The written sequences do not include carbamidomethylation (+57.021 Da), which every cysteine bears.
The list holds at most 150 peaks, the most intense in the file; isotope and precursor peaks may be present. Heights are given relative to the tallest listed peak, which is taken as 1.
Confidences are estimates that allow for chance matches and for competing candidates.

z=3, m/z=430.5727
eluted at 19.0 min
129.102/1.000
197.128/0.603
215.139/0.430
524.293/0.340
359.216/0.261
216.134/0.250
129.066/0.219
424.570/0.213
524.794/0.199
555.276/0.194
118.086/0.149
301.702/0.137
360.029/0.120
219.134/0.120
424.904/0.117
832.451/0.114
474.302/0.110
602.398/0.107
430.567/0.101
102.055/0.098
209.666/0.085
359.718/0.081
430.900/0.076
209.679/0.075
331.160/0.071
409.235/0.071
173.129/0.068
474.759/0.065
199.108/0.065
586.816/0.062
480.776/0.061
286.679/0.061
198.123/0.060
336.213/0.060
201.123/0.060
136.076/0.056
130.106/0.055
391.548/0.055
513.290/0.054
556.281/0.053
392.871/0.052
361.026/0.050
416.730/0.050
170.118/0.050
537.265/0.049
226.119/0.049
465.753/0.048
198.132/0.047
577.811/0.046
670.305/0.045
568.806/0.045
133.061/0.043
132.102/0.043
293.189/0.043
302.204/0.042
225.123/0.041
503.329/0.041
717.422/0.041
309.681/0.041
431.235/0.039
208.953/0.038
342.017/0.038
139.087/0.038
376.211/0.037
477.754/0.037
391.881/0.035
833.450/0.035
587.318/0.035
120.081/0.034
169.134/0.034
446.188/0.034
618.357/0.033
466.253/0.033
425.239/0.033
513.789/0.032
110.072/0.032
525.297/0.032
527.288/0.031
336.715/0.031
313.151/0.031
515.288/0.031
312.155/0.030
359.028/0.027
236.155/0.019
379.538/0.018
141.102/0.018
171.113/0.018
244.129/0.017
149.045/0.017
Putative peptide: EISKDDKRVTV, probability 0.99
Formula: C54H96N16O20
Monoisotopic mass: 1288.6987 Da
Share of listed intensity explained: 50%
Cleavages seen: 8 of 10
Measured neutral mass: 1288.696 Da
Termini: one end was not made by the enzyme
Order taken from the database: E1-I2, R8-V9
Peaks accounted for: a1 102.06, y1 118.09, int(SK-H2O) 198.12, y2-H2O 201.12, a2 215.14, int(SK) 216.13, y2 219.13, b2-H2O 225.12, int(KD) 244.13, y5-NH3++ 293.19, y5++ 301.70, y5++ iso1 302.20, b3-H2O 312.16, int(SKD-H2O) 313.15, int(SKD) 331.16, y6++ 359.22, y6++ iso1 359.72, y7++ 416.73, p-H2O+++ 424.57, p-H2O+++ iso1 424.90, p-H2O+++ iso2 425.24, int(SKDD) 446.19, y4 474.30, b8-H2O++ 477.75, y8++ 480.78, y9-H2O++ 515.29, y9++ 524.29, y9++ iso1 524.79, y9++ iso2 525.30, b9-H2O++ 527.29, b5-H2O 555.28, b5-H2O iso1 556.28, b10-H2O++ 577.81, b10++ 586.82, b10++ iso1 587.32, y5 602.40, b6-H2O 670.31, y6 717.42, y7 832.45, y7 iso1 833.45

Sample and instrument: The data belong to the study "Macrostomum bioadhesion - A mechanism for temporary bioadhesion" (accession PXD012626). Derived from Macrostomum lignano. The study identifies the proteins behind temporary adhesion in the flatworm Macrostomum lignano. Adhesive footprints from intact and tail-amputated worms, deglycosylated tail tissue, and lectin PNA pull-downs with blocked-lectin controls were analysed by LC-MS/MS after digestion with different proteases. Conditions of this sample: strain: DV1; material: adhesive footprints. Enzyme: chymotrypsin. Mass spectrometer Q Exactive, fragmentation HCD.